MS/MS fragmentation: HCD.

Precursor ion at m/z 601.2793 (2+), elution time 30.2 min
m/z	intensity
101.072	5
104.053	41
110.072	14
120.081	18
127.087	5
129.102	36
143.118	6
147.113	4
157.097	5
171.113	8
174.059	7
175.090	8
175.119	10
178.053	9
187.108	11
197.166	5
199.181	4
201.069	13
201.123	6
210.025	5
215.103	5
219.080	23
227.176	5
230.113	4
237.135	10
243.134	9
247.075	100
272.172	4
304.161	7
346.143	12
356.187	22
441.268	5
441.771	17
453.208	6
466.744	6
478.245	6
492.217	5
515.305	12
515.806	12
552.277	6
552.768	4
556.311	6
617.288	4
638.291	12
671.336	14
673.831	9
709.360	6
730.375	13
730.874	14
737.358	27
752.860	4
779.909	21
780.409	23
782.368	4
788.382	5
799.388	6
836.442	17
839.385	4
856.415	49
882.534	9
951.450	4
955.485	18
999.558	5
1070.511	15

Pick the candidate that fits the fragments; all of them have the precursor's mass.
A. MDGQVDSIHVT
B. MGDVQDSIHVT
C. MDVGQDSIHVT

Option C. Matched fragment ions of the b and y series: 8 for A, 6 for B and 10 for C.

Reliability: 99%
Assigned peaks: 556.311 = y5, 671.336 = y6, 799.388 = y7, 856.415 = y8, 955.485 = y9, 478.245 = y9 2+, 1070.511 = y10, 247.075 = b2, 346.143 = b3, 492.217 = b9 2+, 201.123 = y2-H2O, 782.368 = y7-NH3, 839.385 = y8-NH3, 219.080 = a2, 129.102 = int(VG-CO), 157.097 = int(VG), 187.108 = int(DV-CO), 215.103 = int(DV), 237.135 = int(HV), 453.208 = int(DSIH), 101.072 = Imm-Q, 104.053 = Imm-M, 110.072 = Imm-H